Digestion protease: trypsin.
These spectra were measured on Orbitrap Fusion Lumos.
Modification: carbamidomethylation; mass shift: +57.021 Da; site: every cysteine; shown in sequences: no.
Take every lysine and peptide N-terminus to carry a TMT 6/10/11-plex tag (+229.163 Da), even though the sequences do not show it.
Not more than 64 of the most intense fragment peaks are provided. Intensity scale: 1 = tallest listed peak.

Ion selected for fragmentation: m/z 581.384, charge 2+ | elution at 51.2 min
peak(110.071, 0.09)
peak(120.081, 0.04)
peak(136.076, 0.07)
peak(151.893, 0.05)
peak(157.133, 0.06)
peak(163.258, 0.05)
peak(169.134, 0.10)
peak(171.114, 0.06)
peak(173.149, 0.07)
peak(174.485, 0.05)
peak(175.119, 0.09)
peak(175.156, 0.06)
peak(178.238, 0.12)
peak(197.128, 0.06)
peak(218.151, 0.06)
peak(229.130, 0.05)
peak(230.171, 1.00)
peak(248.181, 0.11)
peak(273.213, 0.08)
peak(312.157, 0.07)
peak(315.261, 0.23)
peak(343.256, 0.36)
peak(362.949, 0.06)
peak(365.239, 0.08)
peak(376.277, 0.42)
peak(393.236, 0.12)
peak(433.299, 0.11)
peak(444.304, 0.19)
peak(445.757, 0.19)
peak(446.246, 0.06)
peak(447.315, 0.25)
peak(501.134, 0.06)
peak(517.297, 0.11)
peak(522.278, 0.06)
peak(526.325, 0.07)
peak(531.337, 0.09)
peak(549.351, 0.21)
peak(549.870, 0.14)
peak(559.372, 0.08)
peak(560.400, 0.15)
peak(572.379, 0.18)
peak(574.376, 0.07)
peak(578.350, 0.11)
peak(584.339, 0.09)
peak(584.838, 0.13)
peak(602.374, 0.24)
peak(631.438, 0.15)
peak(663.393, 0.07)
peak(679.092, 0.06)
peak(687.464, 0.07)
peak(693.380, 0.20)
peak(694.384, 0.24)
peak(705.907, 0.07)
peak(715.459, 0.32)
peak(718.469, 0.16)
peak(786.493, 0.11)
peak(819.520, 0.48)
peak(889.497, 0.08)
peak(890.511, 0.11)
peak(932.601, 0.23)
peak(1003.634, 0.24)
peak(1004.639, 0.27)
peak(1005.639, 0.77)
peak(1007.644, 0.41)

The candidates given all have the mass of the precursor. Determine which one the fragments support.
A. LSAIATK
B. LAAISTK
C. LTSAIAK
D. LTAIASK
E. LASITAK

Best fit: C
b and y ions matched in the spectrum: 4 for A, 4 for B, 12 for C, 6 for D and 6 for E.

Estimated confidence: near certain, 99%
Fragment matches: 376.277 y1 +K, 447.315 y2 +A, 560.400 y3 +I, 631.438 y4 +A, 718.469 y5 +S, 819.520 y6 +T, 343.256 b1 +L, 444.304 b2 +T, 531.337 b3 +S, 602.374 b4 +A, 715.459 b5 +I, 786.493 b6 +A, 315.261 a1, 574.376 a4, 687.464 a5, 572.379 p-H2O++, 230.171 whole tag